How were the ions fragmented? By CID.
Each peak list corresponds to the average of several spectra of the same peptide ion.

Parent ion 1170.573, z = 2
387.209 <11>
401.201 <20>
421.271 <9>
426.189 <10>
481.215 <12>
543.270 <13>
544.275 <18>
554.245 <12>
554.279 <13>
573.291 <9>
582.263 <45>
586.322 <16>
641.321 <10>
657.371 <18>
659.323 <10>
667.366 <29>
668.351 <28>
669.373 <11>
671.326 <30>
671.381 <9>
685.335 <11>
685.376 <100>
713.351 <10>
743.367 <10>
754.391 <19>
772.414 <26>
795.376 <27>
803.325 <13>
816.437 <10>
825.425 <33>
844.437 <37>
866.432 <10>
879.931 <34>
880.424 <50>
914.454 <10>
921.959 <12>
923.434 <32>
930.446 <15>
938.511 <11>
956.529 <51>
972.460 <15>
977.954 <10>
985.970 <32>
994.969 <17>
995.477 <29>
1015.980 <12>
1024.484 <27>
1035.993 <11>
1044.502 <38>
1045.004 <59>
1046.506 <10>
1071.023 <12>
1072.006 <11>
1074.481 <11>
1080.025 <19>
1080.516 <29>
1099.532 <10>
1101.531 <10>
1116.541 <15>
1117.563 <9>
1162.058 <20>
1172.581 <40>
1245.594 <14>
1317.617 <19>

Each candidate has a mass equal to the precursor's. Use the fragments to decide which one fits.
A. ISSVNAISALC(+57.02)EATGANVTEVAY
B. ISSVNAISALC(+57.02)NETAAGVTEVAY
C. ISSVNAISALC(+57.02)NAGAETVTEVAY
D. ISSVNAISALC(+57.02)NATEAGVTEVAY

Option A. Count of matched b and y ions: 12 for A, 8 for B, 7 for C and 7 for D.

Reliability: 0.99
Matched peaks:
mz,ion
387.209,b4
401.201,internal TEVA
481.215,y4
554.279,b6-H2O
582.263,y5
667.366,b7-H2O
668.351,b7-NH3
685.376,b7
754.391,b8-H2O
772.414,b8
795.376,y7
825.425,b9-H2O
866.432,y8
923.434,y9
938.511,b10-H2O
956.529,b10
1024.484,y10
1099.532,b11-NH3
1116.541,b11
1117.563,b11 13C
1162.058,prec-NH3++
1245.594,b12